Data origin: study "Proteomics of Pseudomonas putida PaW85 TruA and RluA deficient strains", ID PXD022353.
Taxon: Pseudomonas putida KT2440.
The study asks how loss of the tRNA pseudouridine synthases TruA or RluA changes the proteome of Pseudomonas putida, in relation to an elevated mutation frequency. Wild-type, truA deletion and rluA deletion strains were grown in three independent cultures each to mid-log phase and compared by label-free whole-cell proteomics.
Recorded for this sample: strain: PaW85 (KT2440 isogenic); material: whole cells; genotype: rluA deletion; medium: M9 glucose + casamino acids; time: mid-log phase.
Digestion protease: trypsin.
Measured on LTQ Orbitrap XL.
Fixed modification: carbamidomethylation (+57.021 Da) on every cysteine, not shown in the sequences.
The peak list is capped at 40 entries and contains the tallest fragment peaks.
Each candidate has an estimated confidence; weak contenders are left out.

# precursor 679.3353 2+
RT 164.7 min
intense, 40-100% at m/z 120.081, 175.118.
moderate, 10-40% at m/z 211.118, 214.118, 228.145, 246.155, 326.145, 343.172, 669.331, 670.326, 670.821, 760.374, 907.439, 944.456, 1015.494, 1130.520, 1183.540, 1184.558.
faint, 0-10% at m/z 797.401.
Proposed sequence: ARDAFQAFFER
Conf.: 0.99
Mods: none; Explained intensity: 90%; Bond coverage: 8 of 10; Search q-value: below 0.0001; Source protein: Phosphoribosylformylglycinamidine synthase (purL, Q88P16); Observed mass: 1356.656 Da; Residues the ladder does not order: A1-R2, F9-E10
Peaks accounted for:
175.118  y(1)
669.331  y(5)
797.401  y(6)
944.456  y(7)
1015.494  y(8)
1130.520  y(9)
228.145  b(2)
343.172  b(3)
760.374  b(7)
907.439  b(8)
1183.540  b(10)
211.118  b(2)-NH3
326.145  b(3)-NH3
670.326  precursor-H2O(2+)
670.821  precursor-NH3(2+)
120.081  immonium F